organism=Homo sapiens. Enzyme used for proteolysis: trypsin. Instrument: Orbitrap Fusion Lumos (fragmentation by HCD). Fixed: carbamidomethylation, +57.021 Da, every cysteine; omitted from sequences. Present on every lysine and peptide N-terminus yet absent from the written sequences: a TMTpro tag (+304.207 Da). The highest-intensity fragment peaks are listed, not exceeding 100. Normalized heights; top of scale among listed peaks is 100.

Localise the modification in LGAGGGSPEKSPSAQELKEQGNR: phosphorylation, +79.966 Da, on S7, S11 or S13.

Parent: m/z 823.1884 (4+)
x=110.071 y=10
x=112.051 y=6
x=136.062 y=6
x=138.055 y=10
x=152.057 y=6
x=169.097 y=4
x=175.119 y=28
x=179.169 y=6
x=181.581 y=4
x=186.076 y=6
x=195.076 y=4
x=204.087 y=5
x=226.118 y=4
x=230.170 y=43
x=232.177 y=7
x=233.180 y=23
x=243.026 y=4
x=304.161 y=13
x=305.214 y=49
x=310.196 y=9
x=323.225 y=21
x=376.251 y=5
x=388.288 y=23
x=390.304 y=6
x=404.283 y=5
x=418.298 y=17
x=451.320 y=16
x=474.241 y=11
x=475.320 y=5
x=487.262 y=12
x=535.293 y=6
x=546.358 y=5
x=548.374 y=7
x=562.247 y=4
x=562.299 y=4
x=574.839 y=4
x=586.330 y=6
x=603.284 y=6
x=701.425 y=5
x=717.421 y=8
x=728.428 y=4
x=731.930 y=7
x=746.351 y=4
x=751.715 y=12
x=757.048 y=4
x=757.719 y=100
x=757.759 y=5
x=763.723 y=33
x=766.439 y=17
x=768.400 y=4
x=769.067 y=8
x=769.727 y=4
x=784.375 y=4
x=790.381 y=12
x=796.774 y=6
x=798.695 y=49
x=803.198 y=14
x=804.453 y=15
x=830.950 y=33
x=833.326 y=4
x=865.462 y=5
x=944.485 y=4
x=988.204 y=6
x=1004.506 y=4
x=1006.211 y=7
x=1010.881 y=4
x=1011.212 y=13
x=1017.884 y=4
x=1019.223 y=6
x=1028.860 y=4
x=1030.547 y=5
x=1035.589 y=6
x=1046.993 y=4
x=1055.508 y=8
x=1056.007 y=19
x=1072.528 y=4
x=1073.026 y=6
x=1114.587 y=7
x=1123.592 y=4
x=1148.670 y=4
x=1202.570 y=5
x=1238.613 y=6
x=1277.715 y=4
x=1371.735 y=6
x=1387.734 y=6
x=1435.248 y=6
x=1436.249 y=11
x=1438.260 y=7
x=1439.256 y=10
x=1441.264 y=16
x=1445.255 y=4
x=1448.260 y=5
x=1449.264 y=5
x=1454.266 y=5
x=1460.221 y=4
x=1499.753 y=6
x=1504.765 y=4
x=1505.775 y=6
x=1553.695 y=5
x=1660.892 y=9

Assigned site S11: LGAGGGSPEKS(+79.97)PSAQELKEQGNR. y12^2 at 830.950 and y12 at 1660.892 can be matched with the modification on S11, but not with it on S13. ion(s): b10^2 at 731.930, b7 at 804.453 and b9 at 1030.547 | fits: S11 | does not fit: S7.

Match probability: 0.99
Fragment annotation: intact tag at 305.214 | parent-H3PO4^4 at 798.695 | y12^2 at 830.950 | y1 at 175.119 | b1 at 418.298 | b11-H3PO4^2 at 766.439 | b7 at 804.453 | y4 at 474.241 | y12 at 1660.892 | b6 at 717.421 | b10^2 at 731.930 | y22-H3PO4^2 at 1387.734 | y6 at 1035.589 | a1 at 390.304 | y5 at 603.284 | y13-H3PO4^2 at 865.462 | b3 at 546.358 | b9 at 1030.547 | b2 at 475.320 | y7^2 at 574.839 | y8 at 1277.715 | y7 at 1148.670